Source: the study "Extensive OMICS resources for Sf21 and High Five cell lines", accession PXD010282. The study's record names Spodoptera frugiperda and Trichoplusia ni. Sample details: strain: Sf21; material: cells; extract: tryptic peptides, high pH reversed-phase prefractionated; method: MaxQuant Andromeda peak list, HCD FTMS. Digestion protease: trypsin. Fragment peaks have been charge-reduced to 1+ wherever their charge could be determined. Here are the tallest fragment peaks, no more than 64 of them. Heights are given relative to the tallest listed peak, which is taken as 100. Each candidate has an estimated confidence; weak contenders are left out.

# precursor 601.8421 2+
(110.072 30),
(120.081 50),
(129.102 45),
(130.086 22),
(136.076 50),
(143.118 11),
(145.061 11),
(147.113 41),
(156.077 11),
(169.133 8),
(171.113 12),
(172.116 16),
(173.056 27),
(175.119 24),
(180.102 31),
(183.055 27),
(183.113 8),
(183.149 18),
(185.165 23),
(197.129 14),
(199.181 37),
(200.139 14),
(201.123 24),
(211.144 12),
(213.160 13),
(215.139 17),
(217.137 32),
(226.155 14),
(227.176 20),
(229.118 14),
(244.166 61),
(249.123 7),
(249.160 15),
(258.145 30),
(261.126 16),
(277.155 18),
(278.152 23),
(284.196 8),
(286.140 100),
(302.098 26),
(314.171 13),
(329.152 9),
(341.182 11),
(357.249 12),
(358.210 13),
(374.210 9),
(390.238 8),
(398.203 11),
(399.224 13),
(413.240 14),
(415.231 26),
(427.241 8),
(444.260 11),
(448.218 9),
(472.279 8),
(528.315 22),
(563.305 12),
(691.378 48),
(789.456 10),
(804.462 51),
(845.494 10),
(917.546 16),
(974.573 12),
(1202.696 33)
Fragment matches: 147.11 y1 | 244.17 y2 | 358.21 y3 | 415.23 y4 | 528.32 y5 | 691.38 y6 | 804.46 y7 | 917.55 y8 | 173.06 b2 | 286.14 b3 | 399.22 b4 | 129.10 y1-H2O | 130.09 y1-NH3 | 226.16 y2-H2O | 341.18 y3-NH3 | 398.20 y4-NH3 | 145.06 a2 | 258.15 a3 | 143.12 internal GL-CO | 171.11 internal GL | 199.18 internal LI-CO | 227.18 internal LI | 249.16 internal LY-CO | 277.16 internal LY | 284.20 internal GLI | 390.24 internal ILY | 448.22 internal YLGN | 136.08 immonium Y
Proposed sequence: DGLILYLGNPK - 99%
Modified residues: none
Formula: C56H91N13O16
Monoisotopic mass: 1201.6707 Da
Cleavages seen: 9 of 10
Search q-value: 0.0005
Observed mass: 1201.670 Da
Order not shown by the fragments: D1-G2